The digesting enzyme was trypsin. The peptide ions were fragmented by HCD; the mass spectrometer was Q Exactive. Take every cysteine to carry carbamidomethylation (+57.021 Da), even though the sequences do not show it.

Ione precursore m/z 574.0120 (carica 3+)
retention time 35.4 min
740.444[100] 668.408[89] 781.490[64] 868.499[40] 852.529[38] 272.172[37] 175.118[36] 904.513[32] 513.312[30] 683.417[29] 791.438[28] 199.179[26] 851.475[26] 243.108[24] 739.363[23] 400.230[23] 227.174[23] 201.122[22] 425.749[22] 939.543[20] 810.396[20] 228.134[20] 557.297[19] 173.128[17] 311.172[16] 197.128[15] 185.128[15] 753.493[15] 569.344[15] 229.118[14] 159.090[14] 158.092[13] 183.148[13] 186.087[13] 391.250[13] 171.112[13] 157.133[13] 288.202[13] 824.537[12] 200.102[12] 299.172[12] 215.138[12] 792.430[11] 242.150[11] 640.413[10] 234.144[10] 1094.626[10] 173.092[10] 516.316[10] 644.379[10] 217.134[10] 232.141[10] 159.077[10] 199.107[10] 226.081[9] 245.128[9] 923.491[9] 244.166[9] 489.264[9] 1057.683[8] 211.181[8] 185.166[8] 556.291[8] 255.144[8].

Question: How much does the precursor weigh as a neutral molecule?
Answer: 1719.014 Da; that is (m/z − 1.00728) times 3.

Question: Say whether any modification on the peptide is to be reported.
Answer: Negative.

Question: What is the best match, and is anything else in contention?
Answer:
* RPITTVLAQGGLLQPR - 0.99

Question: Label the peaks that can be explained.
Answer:
internal LA-28: 157.13
y1-17: 158.09
internal GL: 171.11
internal TV-28: 173.13
y1: 175.12
internal LA: 185.13
internal QG: 186.09
internal IT-18: 197.13
internal LL-28: 199.18
internal AQ: 200.10
internal TV: 201.12
internal IT: 215.14
internal LL: 227.17
internal GGL: 228.13
internal LQ: 242.15
internal QGG: 243.11
y2-17: 255.14
y2: 272.17
b7(2+): 391.25
y3: 400.23
y4: 513.31
b5: 569.34
a6: 640.41
b6: 668.41
y6: 683.42
y7: 740.44
a7: 753.49
b7: 781.49
a8: 824.54
y8-17: 851.48
b8: 852.53
y8: 868.50
y9: 939.54
b11: 1094.63